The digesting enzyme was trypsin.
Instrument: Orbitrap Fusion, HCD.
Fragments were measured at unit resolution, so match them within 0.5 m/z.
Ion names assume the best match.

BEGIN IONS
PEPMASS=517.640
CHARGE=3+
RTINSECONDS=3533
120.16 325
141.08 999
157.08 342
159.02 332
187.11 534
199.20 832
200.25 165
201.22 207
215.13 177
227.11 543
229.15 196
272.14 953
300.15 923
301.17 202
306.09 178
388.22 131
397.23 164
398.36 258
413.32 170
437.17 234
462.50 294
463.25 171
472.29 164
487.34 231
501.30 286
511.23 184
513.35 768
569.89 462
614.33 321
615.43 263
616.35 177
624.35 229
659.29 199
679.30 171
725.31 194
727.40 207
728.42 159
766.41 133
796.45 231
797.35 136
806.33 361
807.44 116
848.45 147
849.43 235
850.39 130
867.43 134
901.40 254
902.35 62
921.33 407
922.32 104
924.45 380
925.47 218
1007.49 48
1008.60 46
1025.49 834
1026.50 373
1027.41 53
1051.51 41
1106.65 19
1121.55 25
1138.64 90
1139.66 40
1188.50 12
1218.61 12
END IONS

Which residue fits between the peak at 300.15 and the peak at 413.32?
Here the gap is 113.17, a match for leucine or isoleucine (L/I) with its residue mass of 113.08.

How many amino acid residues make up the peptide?
A total of 14 residues.

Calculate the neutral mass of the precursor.
Neutral mass = 3 × (m/z − 1.00728) = 1549.898 Da.

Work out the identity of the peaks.
388.22 is y3 +QLK, 487.34 is y4 +V, 624.35 is y5 +H, 725.31 is y6 +T, 796.45 is y7 +A, 867.43 is y8 +A, 924.45 is y9 +G, 463.25 is y9 2+, 1025.49 is y10 +T, 513.35 is y10 2+, 1138.64 is y11 +I, 569.89 is y11 2+, 300.15 is b2 +LW, 413.32 is b3 +L, 1007.49 is y10-H2O, 1121.55 is y11-NH3, 272.14 is a2, 159.02 is W immonium, 797.35 is y7 isotope, 925.47 is y9 isotope, 1026.50 is y10 isotope, 1139.66 is y11 isotope

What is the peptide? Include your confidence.
LWLITGAATHVQLK 99%

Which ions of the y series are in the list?
y3, y4, y5, y6, y7, y8, y9, y10 and y11.

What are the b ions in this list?
b2 and b3.